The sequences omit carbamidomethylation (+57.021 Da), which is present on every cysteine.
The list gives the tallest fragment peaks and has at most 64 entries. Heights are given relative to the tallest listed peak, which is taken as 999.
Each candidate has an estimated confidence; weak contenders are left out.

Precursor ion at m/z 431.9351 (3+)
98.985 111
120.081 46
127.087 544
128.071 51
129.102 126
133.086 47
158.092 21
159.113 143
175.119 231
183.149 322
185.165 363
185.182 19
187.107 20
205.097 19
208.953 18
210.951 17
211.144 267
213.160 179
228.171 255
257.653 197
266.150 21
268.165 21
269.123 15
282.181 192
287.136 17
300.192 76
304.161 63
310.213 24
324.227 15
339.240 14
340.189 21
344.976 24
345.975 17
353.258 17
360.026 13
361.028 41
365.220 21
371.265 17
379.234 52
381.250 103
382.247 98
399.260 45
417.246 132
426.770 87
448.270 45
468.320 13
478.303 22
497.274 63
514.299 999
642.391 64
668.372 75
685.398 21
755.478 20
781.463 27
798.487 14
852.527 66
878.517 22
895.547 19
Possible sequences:
1) LVSVPLK[Carbamyl]PIER, probability 90%
Mass error: +1.4 ppm; Matched intensity: 68%; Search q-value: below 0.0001; Protein match: Reelin (DPMN_004902, A0A9D4RW06); Protein's organism: Dreissena polymorpha
Marked peaks: {"y1-NH3+": 158.092, "int. VS-CO": 159.113, "y1+": 175.119, "int. PL-CO": 183.149, "a2+": 185.165, "int. VS": 187.107, "int. PL": 211.144, "b2+": 213.160, "y4++": 257.653, "b3-H2O+": 282.181, "y2-NH3+": 287.136, "b3+": 300.192, "y2+": 304.161, "int. VPL": 310.213, "int. PIE": 340.189, "a4+": 371.265, "b4-H2O+": 381.250, "int. PLK[Carbamyl]": 382.247, "b4+": 399.260, "y3+": 417.246, "y7++": 448.270, "b5-H2O+": 478.303, "y4-NH3+": 497.274, "y4+": 514.299, "y5-NH3+": 668.372, "y5+": 685.398, "y6-NH3+": 781.463, "y6+": 798.487, "y7-NH3+": 878.517}

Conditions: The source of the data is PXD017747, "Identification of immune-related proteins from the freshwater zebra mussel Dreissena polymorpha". Taxonomy: Dreissena polymorpha. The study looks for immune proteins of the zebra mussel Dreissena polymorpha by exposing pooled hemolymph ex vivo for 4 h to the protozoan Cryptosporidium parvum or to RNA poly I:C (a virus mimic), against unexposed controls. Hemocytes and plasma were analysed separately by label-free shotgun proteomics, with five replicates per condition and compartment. The protease used was trypsin. Instrument: Q Exactive HF.